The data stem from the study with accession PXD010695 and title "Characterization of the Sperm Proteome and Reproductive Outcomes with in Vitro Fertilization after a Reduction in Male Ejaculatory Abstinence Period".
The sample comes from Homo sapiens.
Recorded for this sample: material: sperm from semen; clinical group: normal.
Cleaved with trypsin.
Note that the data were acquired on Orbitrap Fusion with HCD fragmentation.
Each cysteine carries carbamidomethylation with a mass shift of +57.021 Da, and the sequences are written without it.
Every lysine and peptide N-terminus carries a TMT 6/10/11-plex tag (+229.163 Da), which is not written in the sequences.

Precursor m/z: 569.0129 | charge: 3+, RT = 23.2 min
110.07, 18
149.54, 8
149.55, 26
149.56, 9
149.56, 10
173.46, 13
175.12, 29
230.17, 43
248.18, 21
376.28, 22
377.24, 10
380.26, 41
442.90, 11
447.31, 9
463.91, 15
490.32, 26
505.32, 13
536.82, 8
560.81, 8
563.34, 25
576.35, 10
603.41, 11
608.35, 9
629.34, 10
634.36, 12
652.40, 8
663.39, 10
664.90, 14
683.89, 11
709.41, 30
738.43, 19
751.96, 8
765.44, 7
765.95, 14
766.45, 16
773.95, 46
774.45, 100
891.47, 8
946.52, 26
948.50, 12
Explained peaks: y1 175.12, y4(2+) 380.26, y8(2+) 608.35, y9(2+) 664.90, b1 377.24, b2 490.32, b3 603.41, b6 946.52, b7(2+) 652.40, b8(2+) 709.41, prec-17(3+) 563.34, whole tag 230.17
Possible sequences:
#1 FLLNNDKNIR: almost certain
Theoretical neutral mass: 1704.0088 Da; Precursor mass error: +4.7 ppm; Intensity explained: 37%; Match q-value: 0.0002; Species: Homo sapiens; Measured neutral mass: 1704.017 Da